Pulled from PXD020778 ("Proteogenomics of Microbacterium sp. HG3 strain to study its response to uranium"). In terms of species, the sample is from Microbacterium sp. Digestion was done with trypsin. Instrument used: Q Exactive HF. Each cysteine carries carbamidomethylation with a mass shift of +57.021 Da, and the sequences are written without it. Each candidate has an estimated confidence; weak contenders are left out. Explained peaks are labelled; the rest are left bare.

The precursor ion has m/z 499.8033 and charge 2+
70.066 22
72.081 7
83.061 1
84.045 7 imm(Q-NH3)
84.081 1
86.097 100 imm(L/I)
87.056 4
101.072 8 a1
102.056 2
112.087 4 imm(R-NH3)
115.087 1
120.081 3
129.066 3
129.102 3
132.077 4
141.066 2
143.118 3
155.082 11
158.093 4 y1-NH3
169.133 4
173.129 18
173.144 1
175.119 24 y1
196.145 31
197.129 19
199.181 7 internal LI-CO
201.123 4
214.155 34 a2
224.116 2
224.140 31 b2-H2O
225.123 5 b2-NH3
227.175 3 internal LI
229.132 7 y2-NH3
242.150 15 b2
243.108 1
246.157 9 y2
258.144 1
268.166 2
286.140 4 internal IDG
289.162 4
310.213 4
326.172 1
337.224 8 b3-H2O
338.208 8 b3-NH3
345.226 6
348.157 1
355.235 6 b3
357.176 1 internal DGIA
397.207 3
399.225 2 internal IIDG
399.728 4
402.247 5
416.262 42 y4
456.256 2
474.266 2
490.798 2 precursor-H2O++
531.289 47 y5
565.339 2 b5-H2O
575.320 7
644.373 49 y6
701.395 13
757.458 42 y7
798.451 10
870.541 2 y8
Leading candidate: QLIIDGIAR, probability 99%
Mods: none
Chemical formula: C44H79N13O13
Theoretical neutral mass: 997.5920 Da
Matched intensity: 69%
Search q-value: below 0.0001
Observed mass: 997.592 Da
Stretches of unproven order: G6-I7
Likely interfering peptide: SLPGLEIGGR/2 at m/z 499.79, with b2 201.123, y3 289.162, y4 402.247, y7 701.395, y8 798.451